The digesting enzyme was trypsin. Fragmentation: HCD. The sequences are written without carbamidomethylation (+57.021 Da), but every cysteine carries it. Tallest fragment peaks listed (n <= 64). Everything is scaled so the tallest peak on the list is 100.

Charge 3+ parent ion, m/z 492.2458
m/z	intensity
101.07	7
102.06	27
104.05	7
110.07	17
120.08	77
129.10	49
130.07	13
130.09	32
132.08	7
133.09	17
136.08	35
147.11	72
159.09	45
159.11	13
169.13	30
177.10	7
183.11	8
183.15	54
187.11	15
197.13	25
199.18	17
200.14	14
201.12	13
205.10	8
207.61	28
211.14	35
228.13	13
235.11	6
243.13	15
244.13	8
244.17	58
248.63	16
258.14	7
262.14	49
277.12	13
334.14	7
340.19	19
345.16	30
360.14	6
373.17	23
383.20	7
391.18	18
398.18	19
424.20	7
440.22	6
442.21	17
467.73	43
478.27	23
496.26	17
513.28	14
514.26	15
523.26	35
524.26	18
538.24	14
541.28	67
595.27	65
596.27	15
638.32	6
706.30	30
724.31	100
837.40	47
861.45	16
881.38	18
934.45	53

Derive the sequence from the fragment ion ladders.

A precursor at m/z 492.2458 with charge 3+ means a neutral mass of 1473.716 Da.

Series: y; read from: C-terminus; start: water plus a proton (19.018):
y1 147.11: +128.09 = K
y2 262.14: +115.03 = D
y3 391.18: +129.04 = E
y4 538.24: +147.06 = F
y5 595.27: +57.03 = G
y6 724.31: +129.04 = E
y7 837.40: +113.09 = L/I
y8 934.45: +97.05 = P
Going from the last y ion to the whole peptide (MH+): 540.27 = an open gap

We read the b series from the N-terminus, starting from a proton (1.007):
b ion 345.16: +344.15 = an open gap
b ion 442.21: +97.05 = P
b ion 541.28: +99.07 = V
b ion 638.32: +97.04 = P

What the steps support is [344.15]PVPLEGFEDK; they leave the rest open. I and L are not distinguished.

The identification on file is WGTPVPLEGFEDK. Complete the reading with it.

344.15 = WGT (calculated 344.148)
Peptide mass: 1473.714 Da (calculated).

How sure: 0.99
Peak labels:
y6	724.31
immonium F	120.08
y1	147.11
b5	541.28
y5	595.27
internal-PL-CO	183.15
y8	934.45
y1-H2O	129.10
y2	262.14
y7	837.40
immonium W	159.09
y8(2+)	467.73
internal-PL	211.14
b5-H2O	523.26
y1-NH3	130.09
y6-H2O	706.30
internal-PV-CO	169.13
b3	345.16
immonium E	102.06
internal-PV	197.13
y3-H2O	373.17
internal-PLE	340.19
y3	391.18
b4	442.21
internal-LE	243.13
a5	513.28
y4	538.24
internal-FE	277.12
internal-GF	205.10
y2-H2O	244.13
internal-EGF	334.14
internal-GF-CO	177.10
b4-H2O	424.20
b6	638.32